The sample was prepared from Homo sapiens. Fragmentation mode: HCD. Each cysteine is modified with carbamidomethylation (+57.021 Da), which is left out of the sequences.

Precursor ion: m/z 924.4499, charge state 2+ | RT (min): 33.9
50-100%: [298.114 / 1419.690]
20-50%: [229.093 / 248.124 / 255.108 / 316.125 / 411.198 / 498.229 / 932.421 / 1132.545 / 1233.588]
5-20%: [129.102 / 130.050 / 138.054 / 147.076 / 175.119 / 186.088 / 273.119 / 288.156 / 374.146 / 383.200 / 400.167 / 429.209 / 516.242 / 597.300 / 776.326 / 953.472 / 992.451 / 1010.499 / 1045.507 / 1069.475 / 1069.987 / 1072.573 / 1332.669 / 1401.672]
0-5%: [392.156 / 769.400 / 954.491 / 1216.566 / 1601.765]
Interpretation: (+43.01)-GQSISVTSIRPCAAETQ, 99%
Theoretical neutral mass: 1846.8843 Da
Error: +0.5 ppm
Matched intensity: 77%
Bond coverage: 11 of 16
Protein: Complement component C7 (C7, P10643)
Protein positions: 827-843
Residues whose order the peaks leave open: G1-Q2, P11-E15
Ions assigned: 147.076: y1 | 248.124: y2 | 776.326: y7 | 932.421: y8 | 1045.507: y9 | 1132.545: y10 | 1233.588: y11 | 1419.690: y13 | 229.093: b2 | 316.125: b3 | 429.209: b4 | 516.242: b5 | 1072.573: b10 | 130.050: y1-17 | 1216.566: y11-17 | 1401.672: y13-18 | 298.114: b3-18 | 411.198: b4-18 | 498.229: b5-18 | 597.300: b6-18 | 288.156: SIS internal | 400.167: PCAA internal